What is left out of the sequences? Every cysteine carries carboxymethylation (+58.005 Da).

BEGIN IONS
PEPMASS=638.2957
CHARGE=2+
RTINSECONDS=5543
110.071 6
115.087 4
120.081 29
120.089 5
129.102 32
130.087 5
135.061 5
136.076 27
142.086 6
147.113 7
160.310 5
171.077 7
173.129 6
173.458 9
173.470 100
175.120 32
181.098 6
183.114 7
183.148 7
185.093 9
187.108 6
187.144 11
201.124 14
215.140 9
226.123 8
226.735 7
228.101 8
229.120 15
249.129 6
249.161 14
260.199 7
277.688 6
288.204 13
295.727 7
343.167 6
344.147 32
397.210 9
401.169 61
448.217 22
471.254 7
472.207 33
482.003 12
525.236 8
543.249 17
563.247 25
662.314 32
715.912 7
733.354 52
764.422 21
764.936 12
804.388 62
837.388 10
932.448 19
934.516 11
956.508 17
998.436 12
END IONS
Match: (fo)-SLDGAAAVDSADR
Reliability: 85%
Molecular formula: C50H82N16O23
Monoisotopic mass: 1274.5739 Da
Error: +2.3 ppm
Intensity explained: 45%
Cleavages seen: 9 of 12
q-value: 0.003
From protein: Protein 4.1 (EPB41, P11171)
Residues the ladder does not order: S1-L2, S10-D12
Fragment matches: 175.120: y1 | 201.124: a2 | 229.120: b2 | 344.147: b3 | 401.169: b4 | 448.217: y4 | 472.207: b5 | 525.236: b6-H2O | 543.249: b6 | 563.247: y5 | 662.314: y6 | 733.354: y7 | 804.388: y8 | 932.448: y10

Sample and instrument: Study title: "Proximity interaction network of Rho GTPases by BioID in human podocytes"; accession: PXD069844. The origin of the sample is Homo sapiens. Sample details: material: immortalized podocytes, streptavidin pulldown; treatment: BioID bait Rac1; genotype: wild type. The protease used was trypsin. The experiment used Orbitrap Fusion as its mass spectrometer.